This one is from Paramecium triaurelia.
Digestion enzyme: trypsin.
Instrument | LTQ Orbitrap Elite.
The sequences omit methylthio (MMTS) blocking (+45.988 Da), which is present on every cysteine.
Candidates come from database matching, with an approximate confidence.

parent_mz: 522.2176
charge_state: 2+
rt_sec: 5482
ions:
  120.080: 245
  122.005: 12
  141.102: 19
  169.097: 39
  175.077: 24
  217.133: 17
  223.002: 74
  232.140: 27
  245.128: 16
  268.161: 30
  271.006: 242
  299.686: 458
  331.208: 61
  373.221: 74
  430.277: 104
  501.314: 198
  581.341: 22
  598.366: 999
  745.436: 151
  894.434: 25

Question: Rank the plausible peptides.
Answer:
1) CCFPAVVGR	confident

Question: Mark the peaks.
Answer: [(598.366, "y6"), (299.686, "y6^2"), (120.080, "immonium F"), (271.006, "a2"), (501.314, "y5"), (745.436, "y7"), (430.277, "y4"), (373.221, "y7^2"), (331.208, "y3"), (169.097, "internal PA"), (232.140, "y2"), (894.434, "y8"), (581.341, "y6-NH3"), (141.102, "internal PA-CO"), (217.133, "internal FP-CO"), (245.128, "internal FP")]

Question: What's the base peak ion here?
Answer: Assignment for m/z 598.366: y6, i.e. the last 6 residues (PAVVGR), charge 1+.

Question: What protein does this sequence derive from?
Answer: Actin (POCTA_138.1.T0200198, A0A8S1T6E2, Paramecium octaurelia), residues 29 to 37 (not unique: other genes encoding it, 4).

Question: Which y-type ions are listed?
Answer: y2, y3, y4, y5, y6, y7 and y8.

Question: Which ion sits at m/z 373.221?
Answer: The annotation at m/z 373.221 is y7^2, which stands for the last 7 residues (FPAVVGR), charge 2+.